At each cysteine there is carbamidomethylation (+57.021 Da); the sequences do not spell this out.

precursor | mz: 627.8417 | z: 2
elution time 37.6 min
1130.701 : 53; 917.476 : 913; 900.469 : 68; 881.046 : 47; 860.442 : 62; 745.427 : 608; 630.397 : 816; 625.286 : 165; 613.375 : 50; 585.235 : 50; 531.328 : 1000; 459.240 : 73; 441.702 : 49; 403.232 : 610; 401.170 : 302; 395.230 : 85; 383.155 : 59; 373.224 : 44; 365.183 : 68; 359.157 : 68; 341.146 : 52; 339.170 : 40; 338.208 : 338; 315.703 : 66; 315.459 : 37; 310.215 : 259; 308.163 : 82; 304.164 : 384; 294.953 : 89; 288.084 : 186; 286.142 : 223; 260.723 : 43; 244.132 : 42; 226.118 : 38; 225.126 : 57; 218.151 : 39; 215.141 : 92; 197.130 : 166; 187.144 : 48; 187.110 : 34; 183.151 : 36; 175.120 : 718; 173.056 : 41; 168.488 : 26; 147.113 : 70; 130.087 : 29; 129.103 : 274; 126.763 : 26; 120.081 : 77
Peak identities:
175.120  y1 +R
304.164  y2 +E
403.232  y3 +V
531.328  y4 +K
630.397  y5 +V
315.703  y5(2+)
745.427  y6 +D
860.442  y7 +D
917.476  y8 +G
459.240  y8(2+)
225.126  b2 +(-17.03)-QL
338.208  b3 +I
395.230  b4 +G
625.286  b6 +DD
613.375  y5-NH3
197.130  a2
310.215  a3
173.056  internal GD
286.142  internal IGD
288.084  internal GDD
401.170  internal IGDD
Top candidate: (-17.03)-QLIGDDVKVER
Assignment confidence: 0.99
Modifications: cyclisation to pyroglutamate on the N-terminus
Elemental formula: C54H91N15O19
Theoretical neutral mass: 1253.6616 Da
Precursor mass error: +5.8 ppm
Bonds covered: 9 of 10
From protein: Vacuolar protein sorting-associated protein 29 (VPS29, Q9UBQ0)
Organism: Homo sapiens
Precursor neutral mass: 1253.669 Da
Order not shown by the fragments: Q1-L2

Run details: Source organism: Homo sapiens. The fragmentation method was HCD.